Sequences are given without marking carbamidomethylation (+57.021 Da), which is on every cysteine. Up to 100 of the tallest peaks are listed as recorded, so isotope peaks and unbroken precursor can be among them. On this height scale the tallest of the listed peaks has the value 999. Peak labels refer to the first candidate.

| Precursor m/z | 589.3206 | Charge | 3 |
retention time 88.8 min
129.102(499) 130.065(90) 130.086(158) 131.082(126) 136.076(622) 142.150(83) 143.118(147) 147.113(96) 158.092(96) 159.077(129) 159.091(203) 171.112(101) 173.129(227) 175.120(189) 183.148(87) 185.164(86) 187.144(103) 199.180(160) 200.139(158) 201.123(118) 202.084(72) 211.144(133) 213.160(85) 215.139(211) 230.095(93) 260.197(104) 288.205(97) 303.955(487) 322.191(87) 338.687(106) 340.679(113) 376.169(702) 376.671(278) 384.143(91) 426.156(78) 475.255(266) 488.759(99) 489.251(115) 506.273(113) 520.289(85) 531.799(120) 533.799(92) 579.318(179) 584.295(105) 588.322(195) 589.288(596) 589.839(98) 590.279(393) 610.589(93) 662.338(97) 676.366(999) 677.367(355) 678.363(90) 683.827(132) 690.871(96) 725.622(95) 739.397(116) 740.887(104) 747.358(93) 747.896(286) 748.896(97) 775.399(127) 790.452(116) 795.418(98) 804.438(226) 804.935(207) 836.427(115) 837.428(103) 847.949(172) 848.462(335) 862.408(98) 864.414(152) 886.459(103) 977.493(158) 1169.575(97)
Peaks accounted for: 129.102 y_1-H2O, 130.086 y_1-NH3, 131.082 a_2, 147.113 y_1, 159.077 b_2, 338.687 y_6++, 579.318 y_5, 676.366 y_6, 677.367 y_6 iso1, 690.871 y_12++, 739.397 y_13-NH3++, 747.896 y_13++, 795.418 y_14-H2O++, 804.438 y_14++, 804.935 y_14++ iso1, 836.427 a_8, 837.428 a_8 iso1, 847.949 y_15++, 864.414 b_8, 977.493 b_9
Call: ASINVLDLIIPPSFTK with a potassium ion in place of a proton (+37.956 Da) (unlocalised) - very likely, 90%
Protein's organism: Mus musculus
Precursor neutral mass: 1764.940 Da

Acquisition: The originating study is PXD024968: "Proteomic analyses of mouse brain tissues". The sample was sourced from Mus musculus. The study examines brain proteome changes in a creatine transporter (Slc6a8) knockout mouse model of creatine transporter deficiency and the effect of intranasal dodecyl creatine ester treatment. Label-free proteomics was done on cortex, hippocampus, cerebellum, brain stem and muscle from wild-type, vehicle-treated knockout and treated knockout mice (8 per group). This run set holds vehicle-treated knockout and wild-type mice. The proteins had been digested by trypsin. Fragmentation was carried out by HCD, with Q Exactive HF as the instrument.